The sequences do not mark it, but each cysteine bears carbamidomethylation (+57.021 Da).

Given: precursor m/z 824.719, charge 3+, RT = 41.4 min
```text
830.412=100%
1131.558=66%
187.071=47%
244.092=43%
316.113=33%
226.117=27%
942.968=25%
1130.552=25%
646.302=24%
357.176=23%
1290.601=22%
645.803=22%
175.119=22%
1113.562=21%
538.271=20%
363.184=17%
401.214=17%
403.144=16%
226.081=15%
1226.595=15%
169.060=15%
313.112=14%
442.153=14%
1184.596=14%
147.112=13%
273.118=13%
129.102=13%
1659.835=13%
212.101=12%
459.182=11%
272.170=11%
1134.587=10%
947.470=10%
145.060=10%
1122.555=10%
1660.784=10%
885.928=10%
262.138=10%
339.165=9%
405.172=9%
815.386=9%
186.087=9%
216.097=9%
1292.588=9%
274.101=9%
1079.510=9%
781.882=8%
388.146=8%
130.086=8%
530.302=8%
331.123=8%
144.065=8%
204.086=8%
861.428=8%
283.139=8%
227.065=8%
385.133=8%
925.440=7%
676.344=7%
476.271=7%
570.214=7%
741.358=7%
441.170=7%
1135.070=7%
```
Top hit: (ac)-SGESGQPQPGPSHAGLYLEHPER (prob. 99%)
Calculated mass: 2471.1466 Da
Share of listed intensity explained: 42%
Bonds covered: 11 of 22
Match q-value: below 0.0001
Precursor neutral mass: 2471.135 Da
Stretches of unproven order: S1-G2, G5-Q6, P7-Q8, G10-H13, G15-E19, P21-E22
Ions assigned: 830.412 = y(15)++ | 187.071 = b(2)+ | 316.113 = b(3)+ | 942.968 = y(17)++ | 175.119 = y(1)+ | 1113.562 = y(9)+ | 538.271 = y(4)+ | 401.214 = y(3)+ | 403.144 = b(4)+ | 169.060 = b(2)-H2O+ | 442.153 = b(5)-H2O+ | 1184.596 = y(10)+ | 273.118 = int(SGQ) | 885.928 = y(16)-NH3++ | 339.165 = int(PGPS) | 274.101 = int(GES) | 781.882 = y(14)++ | 331.123 = int(GESG) | 283.139 = int(GQP) | 385.133 = b(4)-H2O+ | 925.440 = y(7)-H2O+ | 570.214 = b(6)-H2O+
Looks chimeric with: QDLPNAM(ox)NAAEITDK/2 at m/z 823.88, with 147.112 = y(1)+ | 244.092 = b(2)+ | 262.138 = y(2)+ | 357.176 = b(3)+ | 363.184 = y(3)+ | 476.271 = y(4)+ | 676.344 = y(6)+ | 861.428 = y(8)+ | 1290.601 = y(12)+

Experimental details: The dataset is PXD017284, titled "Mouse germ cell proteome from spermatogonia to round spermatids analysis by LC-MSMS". Source organism: Mus musculus. Conditions of this sample: material: male germ cells; fraction: fraction 1. Digestion enzyme: trypsin. Peptides were fragmented with HCD and the spectra were recorded on Q Exactive HF.